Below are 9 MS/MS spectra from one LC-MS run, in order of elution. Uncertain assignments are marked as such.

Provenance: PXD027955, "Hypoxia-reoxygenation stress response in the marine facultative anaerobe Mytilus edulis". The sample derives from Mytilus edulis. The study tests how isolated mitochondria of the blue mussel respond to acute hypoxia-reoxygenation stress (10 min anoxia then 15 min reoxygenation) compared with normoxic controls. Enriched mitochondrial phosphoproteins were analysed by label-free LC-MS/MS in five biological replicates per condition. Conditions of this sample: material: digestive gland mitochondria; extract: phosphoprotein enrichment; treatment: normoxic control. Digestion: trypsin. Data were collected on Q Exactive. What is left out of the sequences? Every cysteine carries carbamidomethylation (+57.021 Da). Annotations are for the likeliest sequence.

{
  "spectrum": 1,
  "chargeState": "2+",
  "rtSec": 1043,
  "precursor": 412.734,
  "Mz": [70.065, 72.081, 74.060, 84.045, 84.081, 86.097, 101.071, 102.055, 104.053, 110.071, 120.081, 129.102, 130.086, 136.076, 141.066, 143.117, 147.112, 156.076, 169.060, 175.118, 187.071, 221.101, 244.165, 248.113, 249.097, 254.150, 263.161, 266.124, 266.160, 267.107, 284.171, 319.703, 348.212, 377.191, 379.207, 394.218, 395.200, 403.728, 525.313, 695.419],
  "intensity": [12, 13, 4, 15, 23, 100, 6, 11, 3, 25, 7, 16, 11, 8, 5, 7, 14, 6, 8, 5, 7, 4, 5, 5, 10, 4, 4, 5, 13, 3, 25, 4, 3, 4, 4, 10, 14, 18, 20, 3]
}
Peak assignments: 147.112 -> y1 +K, 284.171 -> y2 +H, 525.313 -> y4 +LQ, 263.161 -> y4(2+), 319.703 -> y5(2+) +L, 695.419 -> y6 +G, 348.212 -> y6(2+), 187.071 -> b2 +EG, 129.102 -> y1-18, 130.086 -> y1-17, 266.160 -> y2-18, 394.218 -> y3-18, 395.200 -> y3-17, 169.060 -> b2-18, 102.055 -> a1, 403.728 -> p-18(2+), 266.124 -> int QH, 379.207 -> int LQH, 84.045 -> immonium E-18, 84.081 -> immonium K-17, 86.097 -> immonium L/I, 101.071 -> immonium Q, 110.071 -> immonium H
Leading candidate: EGLLQHK
Confidence in the match: strong
Modifications: none | Explained intensity: 77% | Stretches of unproven order: L4-Q5

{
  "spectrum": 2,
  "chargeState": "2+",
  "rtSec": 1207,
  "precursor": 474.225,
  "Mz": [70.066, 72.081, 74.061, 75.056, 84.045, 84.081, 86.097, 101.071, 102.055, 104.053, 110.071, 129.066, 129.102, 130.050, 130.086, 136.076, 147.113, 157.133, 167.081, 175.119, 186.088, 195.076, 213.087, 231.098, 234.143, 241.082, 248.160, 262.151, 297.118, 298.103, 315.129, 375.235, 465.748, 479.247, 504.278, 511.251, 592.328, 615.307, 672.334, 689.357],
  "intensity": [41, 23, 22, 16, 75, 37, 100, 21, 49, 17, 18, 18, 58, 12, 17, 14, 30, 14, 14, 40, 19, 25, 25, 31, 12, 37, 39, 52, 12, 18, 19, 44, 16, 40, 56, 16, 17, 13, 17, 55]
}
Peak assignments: 175.119 -> y1 +R, 262.151 -> y2 +S, 375.235 -> y3 +L, 504.278 -> y4 +E, 689.357 -> y6 +GQ, 615.307 -> y5-17, 672.334 -> y6-17, 241.082 -> b2-18, 298.103 -> b3-18, 102.055 -> a1, 231.098 -> a2, 186.088 -> int GQ, 297.118 -> int EGQ-18, 315.129 -> int EGQ, 84.045 -> immonium E-18, 86.097 -> immonium L/I, 101.071 -> immonium Q
Leading candidate: EEGQELSR
Confidence in the match: strong
Modifications: none | Explained intensity: 55% | Stretches of unproven order: G3-Q4

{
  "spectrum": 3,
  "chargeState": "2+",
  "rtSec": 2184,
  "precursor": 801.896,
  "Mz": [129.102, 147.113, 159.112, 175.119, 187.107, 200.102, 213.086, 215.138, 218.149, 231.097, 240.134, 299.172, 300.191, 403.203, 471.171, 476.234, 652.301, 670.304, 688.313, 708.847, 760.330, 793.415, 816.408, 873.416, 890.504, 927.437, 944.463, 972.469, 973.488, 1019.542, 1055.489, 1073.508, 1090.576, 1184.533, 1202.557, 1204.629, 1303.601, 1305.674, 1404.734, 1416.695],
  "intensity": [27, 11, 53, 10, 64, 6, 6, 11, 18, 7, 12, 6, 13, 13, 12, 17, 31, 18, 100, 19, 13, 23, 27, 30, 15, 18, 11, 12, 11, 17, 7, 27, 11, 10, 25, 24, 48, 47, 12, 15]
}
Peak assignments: -
Leading candidate: unknown
A peptide near this m/z would explain some peaks: QAVTNAENTLSATKR/2 at m/z 802.43, with 175.119 -> y1, 200.102 -> b2, 299.172 -> b3, 890.504 -> y8, 1019.542 -> y9, 1204.629 -> y11, 1305.674 -> y12

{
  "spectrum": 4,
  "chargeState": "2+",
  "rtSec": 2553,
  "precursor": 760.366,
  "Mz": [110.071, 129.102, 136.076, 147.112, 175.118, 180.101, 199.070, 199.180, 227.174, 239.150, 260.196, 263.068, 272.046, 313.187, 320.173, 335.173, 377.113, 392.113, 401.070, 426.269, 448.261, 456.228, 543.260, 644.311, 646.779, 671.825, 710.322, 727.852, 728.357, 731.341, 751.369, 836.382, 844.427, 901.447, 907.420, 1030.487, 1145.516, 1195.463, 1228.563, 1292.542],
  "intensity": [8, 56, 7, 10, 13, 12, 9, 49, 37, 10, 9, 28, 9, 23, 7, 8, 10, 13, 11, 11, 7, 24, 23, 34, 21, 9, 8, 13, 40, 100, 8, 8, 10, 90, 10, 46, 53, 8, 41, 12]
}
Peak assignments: -
Leading candidate: unidentified

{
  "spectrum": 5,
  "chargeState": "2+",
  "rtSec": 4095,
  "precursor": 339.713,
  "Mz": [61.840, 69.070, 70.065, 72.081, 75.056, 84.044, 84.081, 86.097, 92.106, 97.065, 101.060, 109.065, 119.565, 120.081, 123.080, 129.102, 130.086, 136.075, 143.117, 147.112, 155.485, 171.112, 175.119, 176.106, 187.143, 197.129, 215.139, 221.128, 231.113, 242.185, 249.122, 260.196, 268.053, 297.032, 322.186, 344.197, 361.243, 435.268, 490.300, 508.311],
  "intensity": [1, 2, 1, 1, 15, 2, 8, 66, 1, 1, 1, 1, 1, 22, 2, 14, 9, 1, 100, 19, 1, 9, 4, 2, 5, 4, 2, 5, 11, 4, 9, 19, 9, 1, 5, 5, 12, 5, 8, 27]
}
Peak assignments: -
Leading candidate: none found

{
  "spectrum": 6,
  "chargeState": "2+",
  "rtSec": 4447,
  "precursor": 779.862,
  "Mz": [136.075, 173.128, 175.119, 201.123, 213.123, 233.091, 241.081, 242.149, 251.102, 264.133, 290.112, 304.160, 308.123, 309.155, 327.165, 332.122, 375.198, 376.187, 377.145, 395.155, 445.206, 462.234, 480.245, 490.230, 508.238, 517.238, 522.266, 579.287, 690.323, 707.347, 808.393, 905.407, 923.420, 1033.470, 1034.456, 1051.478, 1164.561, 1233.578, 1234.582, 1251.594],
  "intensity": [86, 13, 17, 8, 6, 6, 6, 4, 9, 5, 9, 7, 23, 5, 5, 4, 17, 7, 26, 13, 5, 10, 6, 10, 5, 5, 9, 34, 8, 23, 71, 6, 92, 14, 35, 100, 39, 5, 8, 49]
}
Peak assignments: -
Leading candidate: unassigned

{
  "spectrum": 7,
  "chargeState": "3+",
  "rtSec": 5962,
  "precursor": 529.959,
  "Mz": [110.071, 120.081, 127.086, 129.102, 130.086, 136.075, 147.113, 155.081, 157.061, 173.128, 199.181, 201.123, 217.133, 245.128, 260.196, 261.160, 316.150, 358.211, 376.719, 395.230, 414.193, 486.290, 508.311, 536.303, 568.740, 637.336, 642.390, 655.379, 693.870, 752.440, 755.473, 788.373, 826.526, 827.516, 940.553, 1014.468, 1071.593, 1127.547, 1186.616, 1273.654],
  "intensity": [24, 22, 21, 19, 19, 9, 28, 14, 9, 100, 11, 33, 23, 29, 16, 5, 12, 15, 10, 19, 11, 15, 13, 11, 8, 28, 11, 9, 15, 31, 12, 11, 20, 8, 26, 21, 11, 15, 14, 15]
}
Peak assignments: -
Leading candidate: no reliable match

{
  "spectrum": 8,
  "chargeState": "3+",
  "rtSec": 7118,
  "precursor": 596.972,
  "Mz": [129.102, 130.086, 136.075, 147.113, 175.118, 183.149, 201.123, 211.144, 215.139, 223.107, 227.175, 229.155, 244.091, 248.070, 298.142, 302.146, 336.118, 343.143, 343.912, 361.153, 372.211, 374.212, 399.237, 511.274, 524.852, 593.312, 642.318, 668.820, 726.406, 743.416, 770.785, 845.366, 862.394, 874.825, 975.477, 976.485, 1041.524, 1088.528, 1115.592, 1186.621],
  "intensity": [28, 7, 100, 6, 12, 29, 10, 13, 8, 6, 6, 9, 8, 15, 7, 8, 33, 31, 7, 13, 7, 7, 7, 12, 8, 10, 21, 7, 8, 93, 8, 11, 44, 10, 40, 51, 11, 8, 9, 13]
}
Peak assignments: -
Leading candidate: not identified

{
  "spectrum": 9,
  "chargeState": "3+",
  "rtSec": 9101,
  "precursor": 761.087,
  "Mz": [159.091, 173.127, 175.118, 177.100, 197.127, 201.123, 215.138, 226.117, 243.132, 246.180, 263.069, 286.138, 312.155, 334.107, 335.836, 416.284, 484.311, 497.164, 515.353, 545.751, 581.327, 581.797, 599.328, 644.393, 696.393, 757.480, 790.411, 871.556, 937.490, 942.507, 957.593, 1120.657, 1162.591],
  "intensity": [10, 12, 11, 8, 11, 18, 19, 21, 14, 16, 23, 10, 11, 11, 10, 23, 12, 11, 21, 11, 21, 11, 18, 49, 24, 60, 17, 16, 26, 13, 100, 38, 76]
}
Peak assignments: -
Leading candidate: no reliable match
A peptide near this m/z would explain some peaks: EIKETLIDM(ox)AYSLIEVGLVK/3 at m/z 760.75, with 243.132 -> b2, 246.180 -> y2, 416.284 -> y4, 515.353 -> y5, 757.480 -> y7, 957.593 -> y9, 1120.657 -> y10